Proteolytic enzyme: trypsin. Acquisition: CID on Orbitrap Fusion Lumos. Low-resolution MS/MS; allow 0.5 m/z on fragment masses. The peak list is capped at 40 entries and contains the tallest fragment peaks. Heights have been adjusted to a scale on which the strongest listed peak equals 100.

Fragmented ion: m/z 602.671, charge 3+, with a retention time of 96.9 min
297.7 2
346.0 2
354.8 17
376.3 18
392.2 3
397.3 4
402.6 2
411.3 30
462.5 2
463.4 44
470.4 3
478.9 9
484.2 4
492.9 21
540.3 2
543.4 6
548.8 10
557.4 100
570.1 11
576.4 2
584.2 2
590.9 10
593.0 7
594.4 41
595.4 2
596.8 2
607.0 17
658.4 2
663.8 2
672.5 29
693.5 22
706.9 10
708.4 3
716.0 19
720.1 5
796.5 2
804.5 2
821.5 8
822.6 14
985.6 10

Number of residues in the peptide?
Length: 11 residues.

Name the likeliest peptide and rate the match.
(+229.16)-LNHNLYEVMSK(+229.16) (confident)

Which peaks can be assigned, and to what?
y1	376.3
y2	463.4
y4	693.5
y5	822.6
y6	985.6
b4	708.4
b4++	354.8
b5	821.5
b5++	411.3
b6++	492.9
b7++	557.4
b9++	672.5
b10++	716.0
b10-H2O++	706.9
y3 or b3	594.4
y8++ or b8++	607.0
p-H2O+++	596.8

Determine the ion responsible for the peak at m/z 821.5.
The ion b5 gives the peak at m/z 821.5; it corresponds to the first 5 residues (LNHNL), charge 1+.

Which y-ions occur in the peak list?
y1, y2, y4, y5 and y6.

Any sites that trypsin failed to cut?
No, none.